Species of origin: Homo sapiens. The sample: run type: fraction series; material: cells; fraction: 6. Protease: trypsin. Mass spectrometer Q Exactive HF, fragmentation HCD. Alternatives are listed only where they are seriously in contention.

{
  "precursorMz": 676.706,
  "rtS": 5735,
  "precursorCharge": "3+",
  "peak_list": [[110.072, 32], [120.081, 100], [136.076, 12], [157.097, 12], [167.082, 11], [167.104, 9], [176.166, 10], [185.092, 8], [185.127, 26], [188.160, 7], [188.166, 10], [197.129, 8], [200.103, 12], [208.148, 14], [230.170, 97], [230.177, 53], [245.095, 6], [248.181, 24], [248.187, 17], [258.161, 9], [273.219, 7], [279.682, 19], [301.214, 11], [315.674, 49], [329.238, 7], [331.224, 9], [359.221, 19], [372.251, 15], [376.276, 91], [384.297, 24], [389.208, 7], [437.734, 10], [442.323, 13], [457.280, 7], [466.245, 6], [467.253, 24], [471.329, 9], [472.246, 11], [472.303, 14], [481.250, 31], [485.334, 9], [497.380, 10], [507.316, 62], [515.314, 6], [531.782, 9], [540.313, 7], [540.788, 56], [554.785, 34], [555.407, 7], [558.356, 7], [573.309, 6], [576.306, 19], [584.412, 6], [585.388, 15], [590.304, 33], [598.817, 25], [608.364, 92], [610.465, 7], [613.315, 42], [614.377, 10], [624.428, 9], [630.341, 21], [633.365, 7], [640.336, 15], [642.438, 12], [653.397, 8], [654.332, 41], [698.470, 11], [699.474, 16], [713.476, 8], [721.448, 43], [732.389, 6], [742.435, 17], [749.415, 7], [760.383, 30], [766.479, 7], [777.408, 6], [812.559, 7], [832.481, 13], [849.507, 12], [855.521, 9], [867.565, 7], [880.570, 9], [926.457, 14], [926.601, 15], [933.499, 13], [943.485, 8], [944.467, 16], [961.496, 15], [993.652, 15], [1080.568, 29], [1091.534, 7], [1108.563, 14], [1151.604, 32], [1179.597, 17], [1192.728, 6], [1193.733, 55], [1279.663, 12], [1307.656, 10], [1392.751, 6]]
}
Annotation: 376.276 y1+ +K[TMT6plex], 507.316 y2+ +M, 608.364 y3+ +T, 721.448 y4+ +L, 849.507 y5+ +Q, 515.314 b2+ +[TMT6plex]-ER, 258.161 b2++, 630.341 b3+ +D, 315.674 b3++, 777.408 b4+ +F, 389.208 b4++, 437.734 b5++ +P, 961.496 b6+ +S, 481.250 b6++, 1108.563 b7+ +F, 554.785 b7++, 1179.597 b8+ +A, 590.304 b8++, 1307.656 b9+ +Q, 654.332 b9++, 832.481 y5-NH3+, 613.315 b3-NH3+, 760.383 b4-NH3+, 943.485 b6-H2O+, 944.467 b6-NH3+, 472.246 b6-H2O++, 1091.534 b7-NH3+, 749.415 a4+, 933.499 a6+, 1080.568 a7+, 1151.604 a8+, 1279.663 a9+, 157.097 internal-PS-CO, 167.082 internal-PS-H2O, 185.092 internal-PS, 200.103 internal-AQ, 120.081 immonium F, 230.170 tag ion
Best match: [TMT6plex]-ERDFPSFAQLTMK[TMT6plex], 99%
PTMs: a TMT 6/10/11-plex tag on the N-terminus and a TMT 6/10/11-plex tag on K13 | Bonds covered: 11 of 12 | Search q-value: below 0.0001 | Protein match: Diphosphomevalonate decarboxylase (MVD, P53602) | Position in protein: 246-258 | Observed mass: 2027.096 Da